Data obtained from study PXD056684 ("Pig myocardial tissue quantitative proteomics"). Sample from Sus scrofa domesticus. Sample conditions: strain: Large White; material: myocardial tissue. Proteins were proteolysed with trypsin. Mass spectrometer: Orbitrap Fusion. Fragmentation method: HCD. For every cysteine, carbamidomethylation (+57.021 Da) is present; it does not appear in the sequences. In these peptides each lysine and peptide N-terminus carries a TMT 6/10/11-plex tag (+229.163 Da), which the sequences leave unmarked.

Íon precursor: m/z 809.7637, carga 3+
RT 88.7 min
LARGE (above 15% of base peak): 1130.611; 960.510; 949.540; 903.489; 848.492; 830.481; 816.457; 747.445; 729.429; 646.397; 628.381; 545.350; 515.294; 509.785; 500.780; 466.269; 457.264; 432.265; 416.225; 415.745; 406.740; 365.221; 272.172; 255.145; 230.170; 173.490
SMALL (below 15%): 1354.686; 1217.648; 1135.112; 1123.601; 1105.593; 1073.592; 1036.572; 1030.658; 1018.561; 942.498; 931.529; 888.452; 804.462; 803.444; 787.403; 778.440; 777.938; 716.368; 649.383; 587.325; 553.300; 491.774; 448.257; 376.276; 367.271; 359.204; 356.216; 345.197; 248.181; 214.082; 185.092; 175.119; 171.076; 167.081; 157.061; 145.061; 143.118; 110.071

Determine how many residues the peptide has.
It has 23 residues.

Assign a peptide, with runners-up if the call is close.
1. TTITTTTSSSSGLGSSTIVGSPR (confidence 99%)

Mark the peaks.
y10 960.510 | b4 646.397 | b3 545.350 | y7 729.429 | b6 848.492 | y4 416.225 | b5 747.445 | cleaved tag 230.170 | y5 515.294 | y9 903.489 | y12 1130.611 | y6 628.381 | y8 816.457 | y2 272.172 | y2-17 255.145 | b7 949.540 | b6-18 830.481 | b2 432.265 | y3 359.204 | b8-18 1018.561 | y11 1073.592 | y13 1217.648 | b7-18 931.529 | y1 175.119 | b8 1036.572 | internal-SP 185.092 | y10-18 942.498 | internal-SP-18 167.081 | b9-18 1105.593 | b9 1123.601 | b12 1354.686 | internal-SG 145.061

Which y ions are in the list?
y1, y2, y3, y4, y5, y6, y7, y8, y9, y10, y11, y12 and y13.

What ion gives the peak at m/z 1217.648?
The annotation at m/z 1217.648 is y13, which stands for the last 13 residues (SGLGSSTIVGSPR), charge 1+.